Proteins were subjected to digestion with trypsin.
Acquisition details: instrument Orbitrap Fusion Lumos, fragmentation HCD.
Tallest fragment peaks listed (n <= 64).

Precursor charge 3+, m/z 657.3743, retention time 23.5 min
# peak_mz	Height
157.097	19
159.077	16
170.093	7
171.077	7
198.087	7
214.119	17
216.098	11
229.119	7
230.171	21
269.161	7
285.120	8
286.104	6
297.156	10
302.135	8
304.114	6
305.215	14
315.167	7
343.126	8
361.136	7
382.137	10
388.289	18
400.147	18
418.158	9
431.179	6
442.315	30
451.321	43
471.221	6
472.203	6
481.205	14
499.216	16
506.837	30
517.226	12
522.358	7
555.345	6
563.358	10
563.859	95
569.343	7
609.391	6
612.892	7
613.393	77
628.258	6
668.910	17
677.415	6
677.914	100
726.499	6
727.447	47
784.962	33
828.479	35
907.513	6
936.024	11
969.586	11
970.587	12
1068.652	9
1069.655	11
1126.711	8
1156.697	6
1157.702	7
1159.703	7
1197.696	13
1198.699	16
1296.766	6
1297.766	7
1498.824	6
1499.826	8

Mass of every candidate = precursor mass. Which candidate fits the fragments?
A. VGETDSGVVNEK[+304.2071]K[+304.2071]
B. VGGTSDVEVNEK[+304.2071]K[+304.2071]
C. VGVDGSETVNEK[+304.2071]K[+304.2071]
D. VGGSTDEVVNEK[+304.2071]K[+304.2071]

Selected: B, VGGTSDVEVNEK[+304.2071]K[+304.2071]. Matched b and y ions by option: 9 for A, 16 for B, 9 for C and 13 for D.

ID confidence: 0.99
Annotation: 157.10 [b2], 159.08 [internal GT], 198.09 [internal GGT-H2O], 214.12 [b3], 216.10 [internal GGT], 229.12 [internal VE], 286.10 [internal TSD-H2O], 297.16 [b4-H2O], 302.14 [internal SDV], 304.11 [internal TSD], 305.22 [whole tag], 315.17 [b4], 361.14 [internal GTSD], 431.18 [internal SDVE], 442.32 [y2++], 451.32 [y1], 472.20 [internal EVNE], 499.22 [b6-H2O], 506.84 [y3++], 517.23 [b6], 555.35 [y4-NH3++], 563.86 [y4++], 613.39 [y5++], 668.91 [y6-H2O++], 677.91 [y6++], 727.45 [y7++], 784.96 [y8++], 828.48 [y9++], 907.51 [y11++], 936.02 [y12++], 1126.71 [y4]